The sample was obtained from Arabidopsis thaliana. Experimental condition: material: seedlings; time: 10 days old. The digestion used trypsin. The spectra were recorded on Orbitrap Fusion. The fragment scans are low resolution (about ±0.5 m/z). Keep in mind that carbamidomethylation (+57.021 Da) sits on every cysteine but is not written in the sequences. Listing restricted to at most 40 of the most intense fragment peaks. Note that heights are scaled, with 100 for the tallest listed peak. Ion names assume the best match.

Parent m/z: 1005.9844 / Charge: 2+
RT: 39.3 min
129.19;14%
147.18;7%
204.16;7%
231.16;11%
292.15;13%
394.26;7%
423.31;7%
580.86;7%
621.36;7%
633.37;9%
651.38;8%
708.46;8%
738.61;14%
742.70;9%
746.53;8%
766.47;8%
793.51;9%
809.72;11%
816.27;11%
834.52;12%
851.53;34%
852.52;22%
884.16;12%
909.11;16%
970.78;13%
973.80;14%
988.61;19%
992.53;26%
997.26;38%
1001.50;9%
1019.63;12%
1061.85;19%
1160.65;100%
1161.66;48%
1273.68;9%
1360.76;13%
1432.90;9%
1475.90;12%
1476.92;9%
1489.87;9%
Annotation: 1160.65 y10, 1161.66 y10 iso1, 997.26 precursor-18^2+, 851.53 b7, 992.53 y8, 852.52 b7 iso1, 738.61 b6, 129.19 y1-18, 292.15 y2-18, 1360.76 y12, 834.52 b7-17, 1019.63 b9, 809.72 y14^2+, 231.16 b2, 633.37 b5-18, 1001.50 b9-18, 1489.87 y13, 1273.68 y11, 766.47 y6, 651.38 b5, 147.18 y1, 394.26 b3, 580.86 y10^2+, 423.31 y3
Best candidate: TEYKESLPAPENNDLYK
Est. probability: 99%
Modified residues: none
Monoisotopic mass: 2009.9582 Da
Precursor error: -2.0 ppm
Intensity explained: 71%
Bond coverage: 10 of 16
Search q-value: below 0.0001
Residues the ladder does not order: T1-E2, P8-A9, P10-E11, N12-D14, L15-Y16